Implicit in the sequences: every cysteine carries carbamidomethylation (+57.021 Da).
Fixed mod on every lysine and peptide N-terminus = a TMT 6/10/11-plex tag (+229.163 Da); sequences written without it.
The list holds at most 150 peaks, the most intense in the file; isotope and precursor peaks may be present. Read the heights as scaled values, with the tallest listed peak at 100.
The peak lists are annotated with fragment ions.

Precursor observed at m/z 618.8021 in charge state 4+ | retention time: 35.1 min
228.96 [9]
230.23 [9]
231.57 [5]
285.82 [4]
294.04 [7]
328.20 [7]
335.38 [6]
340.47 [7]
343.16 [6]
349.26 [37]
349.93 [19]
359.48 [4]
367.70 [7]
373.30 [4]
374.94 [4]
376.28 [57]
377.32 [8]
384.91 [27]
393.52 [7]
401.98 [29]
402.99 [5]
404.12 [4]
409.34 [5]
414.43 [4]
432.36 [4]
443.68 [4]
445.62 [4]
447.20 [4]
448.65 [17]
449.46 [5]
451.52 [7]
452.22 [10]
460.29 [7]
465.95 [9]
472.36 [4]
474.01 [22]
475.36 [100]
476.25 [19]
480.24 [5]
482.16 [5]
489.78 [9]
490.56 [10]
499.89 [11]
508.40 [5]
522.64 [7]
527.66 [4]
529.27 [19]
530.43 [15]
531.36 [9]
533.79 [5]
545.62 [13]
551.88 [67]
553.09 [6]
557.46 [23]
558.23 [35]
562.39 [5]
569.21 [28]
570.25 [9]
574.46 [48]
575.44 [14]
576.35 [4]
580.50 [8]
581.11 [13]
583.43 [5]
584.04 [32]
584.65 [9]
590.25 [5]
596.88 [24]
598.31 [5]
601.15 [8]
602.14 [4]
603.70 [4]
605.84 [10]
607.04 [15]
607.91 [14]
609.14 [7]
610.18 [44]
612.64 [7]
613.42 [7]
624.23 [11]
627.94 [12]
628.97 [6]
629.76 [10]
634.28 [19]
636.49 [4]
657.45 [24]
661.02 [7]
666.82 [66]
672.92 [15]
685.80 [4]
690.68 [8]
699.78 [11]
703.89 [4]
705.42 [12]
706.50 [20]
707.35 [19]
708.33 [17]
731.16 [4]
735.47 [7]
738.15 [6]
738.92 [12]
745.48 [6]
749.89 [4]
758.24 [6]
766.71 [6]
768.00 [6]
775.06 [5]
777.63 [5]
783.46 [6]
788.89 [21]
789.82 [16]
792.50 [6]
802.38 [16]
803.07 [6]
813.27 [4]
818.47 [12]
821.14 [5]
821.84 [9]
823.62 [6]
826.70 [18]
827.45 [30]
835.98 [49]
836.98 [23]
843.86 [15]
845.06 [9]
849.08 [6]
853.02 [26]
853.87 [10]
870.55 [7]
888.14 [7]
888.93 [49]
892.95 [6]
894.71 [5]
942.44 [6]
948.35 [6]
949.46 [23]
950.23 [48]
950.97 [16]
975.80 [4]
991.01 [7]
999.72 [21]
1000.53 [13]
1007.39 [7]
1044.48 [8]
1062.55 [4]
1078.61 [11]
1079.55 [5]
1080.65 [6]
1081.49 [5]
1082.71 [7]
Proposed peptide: none found
Neutral mass: 2471.179 Da

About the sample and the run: Species in the dataset: Homo sapiens and Mus musculus. The sample: material: sorted blood reticulocytes; method: TMT multiplexed, SPS-MS3 with FAIMS; fraction: BPRP fraction 06. Digest: trypsin. Tandem mass spectra were obtained by CID. Expect fragment mass errors of up to 0.5 m/z.